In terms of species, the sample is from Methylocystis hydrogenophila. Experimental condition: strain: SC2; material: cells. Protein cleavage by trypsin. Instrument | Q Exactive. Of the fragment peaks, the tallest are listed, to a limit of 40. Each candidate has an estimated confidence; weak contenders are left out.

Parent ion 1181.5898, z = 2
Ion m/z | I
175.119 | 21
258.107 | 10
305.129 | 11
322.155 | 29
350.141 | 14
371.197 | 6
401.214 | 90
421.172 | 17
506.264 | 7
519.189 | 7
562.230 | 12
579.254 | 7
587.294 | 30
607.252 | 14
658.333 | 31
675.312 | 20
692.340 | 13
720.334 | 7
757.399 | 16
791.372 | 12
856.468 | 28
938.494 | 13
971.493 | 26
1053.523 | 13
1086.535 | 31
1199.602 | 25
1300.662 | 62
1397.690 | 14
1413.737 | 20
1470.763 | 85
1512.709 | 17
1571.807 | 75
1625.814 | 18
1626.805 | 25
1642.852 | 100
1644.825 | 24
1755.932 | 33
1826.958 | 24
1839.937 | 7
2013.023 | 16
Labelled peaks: y1 +R 175.12 | y3 +PE 401.21 | y4 +W 587.29 | y5 +A 658.33 | y6 +V 757.40 | y7 +V 856.47 | y8 +D 971.49 | y10 +ID 1199.60 | y11 +T 1300.66 | y12 +L 1413.74 | y13 +G 1470.76 | y14 +T 1571.81 | y15 +A 1642.85 | y16 +L 1755.93 | y17 +A 1826.96 | y19 +GE 2013.02 | b5 607.25 | b6 +L 720.33 | b7 +A 791.37 | y15-NH3 1625.81 | a2 322.16 | a5 579.25 | a6 692.34 | internal-GEA 258.11 | internal-YGEA 421.17 | y15-NH3 13C 1626.81
Call: WYGEALATGLTIDDVVAWPER (almost certain)
Modified residues: none
Calculated monoisotopic mass: 2361.1641 Da
Mass error: +0.4 ppm
Matched intensity: 81%
Neutral mass: 2361.165 Da
Residues whose order the peaks leave open: W1-Y2, G3-E4, I12-D13, P19-E20